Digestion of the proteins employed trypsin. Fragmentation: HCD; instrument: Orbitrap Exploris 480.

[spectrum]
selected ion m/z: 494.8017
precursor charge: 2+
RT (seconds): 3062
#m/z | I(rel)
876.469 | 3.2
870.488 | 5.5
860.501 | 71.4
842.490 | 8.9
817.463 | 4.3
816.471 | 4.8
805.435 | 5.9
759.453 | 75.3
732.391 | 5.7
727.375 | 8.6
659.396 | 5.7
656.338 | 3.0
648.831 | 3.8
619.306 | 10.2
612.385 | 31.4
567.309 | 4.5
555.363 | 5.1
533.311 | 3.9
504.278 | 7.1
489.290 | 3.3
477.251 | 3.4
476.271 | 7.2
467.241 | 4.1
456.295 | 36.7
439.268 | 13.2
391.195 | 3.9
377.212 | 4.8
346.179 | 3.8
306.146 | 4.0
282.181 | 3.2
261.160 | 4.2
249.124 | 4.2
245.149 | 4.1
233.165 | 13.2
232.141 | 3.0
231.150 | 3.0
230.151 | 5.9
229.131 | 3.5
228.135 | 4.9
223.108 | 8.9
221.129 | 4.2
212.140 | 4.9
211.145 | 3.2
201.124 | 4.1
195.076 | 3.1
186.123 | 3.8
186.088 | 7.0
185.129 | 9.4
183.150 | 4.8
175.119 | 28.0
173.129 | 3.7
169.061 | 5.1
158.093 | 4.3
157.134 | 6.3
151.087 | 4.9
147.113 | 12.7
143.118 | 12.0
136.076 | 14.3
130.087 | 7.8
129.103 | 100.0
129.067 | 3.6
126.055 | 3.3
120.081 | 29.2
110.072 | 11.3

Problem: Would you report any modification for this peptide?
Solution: None.

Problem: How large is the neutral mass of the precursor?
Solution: 987.589 Da = 2 × (m/z − 1.00728).

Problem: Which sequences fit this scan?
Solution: KTFGVPIAR, 99%

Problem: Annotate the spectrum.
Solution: imm. F 120.081 | int IA-CO 157.134 | y1-NH3 158.093 | y1 175.119 | int PI-CO 183.150 | int IA 185.129 | int PI 211.145 | b2-H2O 212.140 | int TF-CO 221.129 | y2-NH3 229.131 | b2 230.151 | int TF 249.124 | int PIA 282.181 | int TFG 306.146 | y4-NH3 439.268 | y4 456.295 | b5 533.311 | y5 555.363 | y6 612.385 | y7 759.453 | y8-H2O 842.490 | y8 860.501

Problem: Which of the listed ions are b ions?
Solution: b2 and b5.

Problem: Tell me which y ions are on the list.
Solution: y1, y4, y5, y6, y7 and y8.

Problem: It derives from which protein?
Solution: Medium-chain specific acyl-CoA dehydrogenase, mitochondrial (A0A8R2APE9), residues 307 to 315 (shared; other genes: 3).